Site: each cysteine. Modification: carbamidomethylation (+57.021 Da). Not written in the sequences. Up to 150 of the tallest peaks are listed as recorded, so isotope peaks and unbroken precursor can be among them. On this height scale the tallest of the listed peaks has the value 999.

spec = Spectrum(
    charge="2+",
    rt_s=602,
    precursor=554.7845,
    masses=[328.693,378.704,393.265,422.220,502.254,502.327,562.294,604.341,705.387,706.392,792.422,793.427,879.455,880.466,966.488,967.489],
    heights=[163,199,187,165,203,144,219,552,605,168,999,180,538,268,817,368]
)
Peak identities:
604.341,y5
705.387,y6
706.392,y6 isotope
792.422,y7
793.427,y7 isotope
879.455,y8
880.466,y8 isotope
966.488,y9
967.489,y9 isotope
Leading candidate: AASSSTTLNTR [very high]
Modifications: none; Formula: C43H77N15O19; Matched intensity: 78%; Backbone bonds with an ion: 5 of 10; Order not fixed by the main ion series: T7-R11

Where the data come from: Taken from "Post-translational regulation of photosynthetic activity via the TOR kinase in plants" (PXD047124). Source species: Nicotiana benthamiana. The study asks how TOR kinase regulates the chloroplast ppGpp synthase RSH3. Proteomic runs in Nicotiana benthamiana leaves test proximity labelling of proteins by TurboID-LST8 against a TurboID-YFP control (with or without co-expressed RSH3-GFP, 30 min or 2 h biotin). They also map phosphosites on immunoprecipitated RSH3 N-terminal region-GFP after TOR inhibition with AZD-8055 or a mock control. Conditions of this sample: material: leaf; treatment: biotin labelling; extract: streptavidin enrichment of biotinylated proteins. Digestion enzyme: trypsin. The measurements used Q Exactive as the mass spectrometer and HCD for fragmentation.